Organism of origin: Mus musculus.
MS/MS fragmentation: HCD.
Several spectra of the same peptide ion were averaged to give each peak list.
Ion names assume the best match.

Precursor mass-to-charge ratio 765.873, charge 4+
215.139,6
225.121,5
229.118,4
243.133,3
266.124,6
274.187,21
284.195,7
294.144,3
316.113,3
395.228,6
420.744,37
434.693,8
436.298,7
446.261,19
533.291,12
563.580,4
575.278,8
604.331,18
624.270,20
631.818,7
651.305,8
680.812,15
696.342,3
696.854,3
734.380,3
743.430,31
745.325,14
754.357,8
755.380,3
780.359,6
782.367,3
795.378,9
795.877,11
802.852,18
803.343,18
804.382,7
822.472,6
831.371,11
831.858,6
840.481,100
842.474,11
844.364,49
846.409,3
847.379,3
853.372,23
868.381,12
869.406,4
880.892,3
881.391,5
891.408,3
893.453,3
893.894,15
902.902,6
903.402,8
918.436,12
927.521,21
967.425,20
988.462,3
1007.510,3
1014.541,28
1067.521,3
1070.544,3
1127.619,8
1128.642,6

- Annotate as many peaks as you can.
  446.261 is y4, 533.291 is y5 +S, 743.430 is y7 +PL, 840.481 is y8 +P, 420.744 is y8^2, 927.521 is y9 +S, 1014.541 is y10 +S, 1127.619 is y11 +L, 266.124 is b2 +HQ, 624.270 is b10^2, 680.812 is b11^2 +L, 745.325 is b12^2 +E, 802.852 is b13^2 +D, 853.372 is b14^2 +T, 902.902 is b15^2 +V, 967.425 is b16^2 +E, 822.472 is y8-H2O, 604.331 is b5-H3PO4, 868.381 is b7-H3PO4, 434.693 is b7-H3PO4^2, 575.278 is b10-H3PO4^2, 631.818 is b11-H3PO4^2, 696.342 is b12-H3PO4^2, 804.382 is b14-H3PO4^2, 844.364 is b14-H2O^2, 893.894 is b15-H2O^2, 918.436 is b16-H3PO4^2, 215.139 is internal LE-CO, 225.121 is internal LE-H2O, 229.118 is internal VE, 243.133 is internal LE, 395.228 is internal SPPL, 696.854 is b12-H3PO4^2+i, 803.343 is b13^2+i, 903.402 is b15^2+i

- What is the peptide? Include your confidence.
  HQVRT(ph)PS(ph)PLALEDTVELSSPPLSPTTK (99%)

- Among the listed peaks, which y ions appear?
  y4, y5, y7, y8, y9, y10 and y11.

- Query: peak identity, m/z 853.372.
  The peak at m/z 853.372 is b14^2: the first 14 residues (HQVRTPSPLALEDT), charge 2+.

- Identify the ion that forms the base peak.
  The m/z 840.481 peak is y8, meaning the last 8 residues (PPLSPTTK), charge 1+.

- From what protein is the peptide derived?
  Lymphocyte-specific protein 1 (Lsp1, P19973), residues 162 to 188.